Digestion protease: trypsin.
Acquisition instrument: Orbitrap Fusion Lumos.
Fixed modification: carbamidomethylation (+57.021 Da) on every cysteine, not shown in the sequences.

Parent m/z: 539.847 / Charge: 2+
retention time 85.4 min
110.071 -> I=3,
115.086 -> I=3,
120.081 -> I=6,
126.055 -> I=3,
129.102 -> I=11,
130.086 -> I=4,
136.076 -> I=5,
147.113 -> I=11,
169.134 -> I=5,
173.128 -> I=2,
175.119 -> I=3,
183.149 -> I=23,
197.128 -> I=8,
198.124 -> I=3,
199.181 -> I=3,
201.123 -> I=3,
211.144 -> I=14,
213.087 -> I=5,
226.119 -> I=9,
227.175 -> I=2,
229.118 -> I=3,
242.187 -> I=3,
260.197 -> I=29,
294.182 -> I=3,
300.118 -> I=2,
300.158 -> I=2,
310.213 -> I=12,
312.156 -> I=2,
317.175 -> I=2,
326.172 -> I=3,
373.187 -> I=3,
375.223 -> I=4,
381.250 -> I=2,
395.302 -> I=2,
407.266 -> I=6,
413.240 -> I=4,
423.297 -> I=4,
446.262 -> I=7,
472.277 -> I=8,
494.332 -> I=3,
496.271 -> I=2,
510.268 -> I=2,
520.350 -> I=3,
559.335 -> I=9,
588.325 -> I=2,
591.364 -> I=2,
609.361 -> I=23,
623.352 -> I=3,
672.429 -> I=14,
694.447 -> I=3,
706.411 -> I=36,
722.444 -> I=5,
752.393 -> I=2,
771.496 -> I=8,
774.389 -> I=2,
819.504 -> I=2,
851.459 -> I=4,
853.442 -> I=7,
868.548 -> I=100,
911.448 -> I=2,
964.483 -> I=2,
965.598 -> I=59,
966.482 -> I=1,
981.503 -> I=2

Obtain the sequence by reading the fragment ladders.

Precursor record: m/z 539.847 | charge 2+ | neutral mass 1077.679 Da.

Here is the y series, read from the C-terminus and starting from water plus a proton (19.018):
y1 147.113: +128.095 = K
y2 260.197: +113.084 = L/I
y3 375.223: +115.026 = D
y4 446.262: +71.039 = A
y6 672.429: +226.167 = a mass that would fit L/I + L/I
y7 771.496: +99.067 = V
y8 868.548: +97.052 = P
y9 965.598: +97.050 = P
From the last y ion to the intact peptide (MH+): 113.09 = L/I

b-ion series, N-terminus onward, starting at 1.007 (a proton):
b2 211.144: +210.137 = perhaps L/I + P (order unknown)
b4 407.266: +196.122 = perhaps P + V (order unknown)
b5 520.350: +113.084 = L/I
b? 819.504: +299.154 = perhaps L/I + W (order unknown)
From: last b ion; to: whole peptide (MH+ - H2O); difference: 241.17 = perhaps K + L/I (order unknown)

Joining the ladders at b 520.350 and y 446.262: 113.08 = L/I

The peptide in the match is LPPVLIADIK, at 1077.680 Da by calculation. The masses do not tell L from I, so that choice is not read from the ladders.

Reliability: 0.99
Peak assignments: 129.102 y1-H2O, 130.086 y1-NH3, 147.113 y1, 169.134 int PV-CO, 183.149 a2, 197.128 int PV, 199.181 int LI-CO, 201.123 int DI-CO, 211.144 b2, 227.175 int LI, 229.118 int DI, 242.187 y2-H2O, 260.197 y2, 294.182 int PPV, 300.158 int IAD, 310.213 int PVL, 375.223 y3, 407.266 b4, 413.240 int LIAD, 423.297 int PVLI, 446.262 y4, 494.332 int PVLIA, 520.350 b5, 609.361 int PVLIAD, 672.429 y6, 771.496 y7, 819.504 b8, 868.548 y8, 965.598 y9